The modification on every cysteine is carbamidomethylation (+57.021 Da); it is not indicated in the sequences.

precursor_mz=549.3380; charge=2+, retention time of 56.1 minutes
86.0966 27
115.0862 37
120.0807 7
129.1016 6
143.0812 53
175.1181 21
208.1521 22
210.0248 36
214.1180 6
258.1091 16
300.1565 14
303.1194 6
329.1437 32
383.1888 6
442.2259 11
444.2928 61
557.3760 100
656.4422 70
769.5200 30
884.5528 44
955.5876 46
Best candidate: AAADLVLGVIR
Confidence in the match: secure, 99%
Mods: none
Share of listed intensity explained: 87%
Backbone bonds with an ion: 7 of 10
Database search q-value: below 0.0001
Protein match: SIS domain-containing protein (RAM_14580, A0A9R0NVG4)
Location: 28-38
Taxon: Amycolatopsis mediterranei
Fragment matches:
- y1, 175.1181
- y4, 444.2928
- y5, 557.3760
- y6, 656.4422
- y7, 769.5200
- y8, 884.5528
- y9, 955.5876
- b2, 143.0812
- b3, 214.1180
- b4, 329.1437
- b5, 442.2259
- a2, 115.0862
- int(AAD), 258.1091
- int(ADL), 300.1565
- imm. L/I, 86.0966

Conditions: Species: Amycolatopsis mediterranei S699. Conditions of this sample: material: cells. Proteolysis: trypsin. Data acquired on Q Exactive.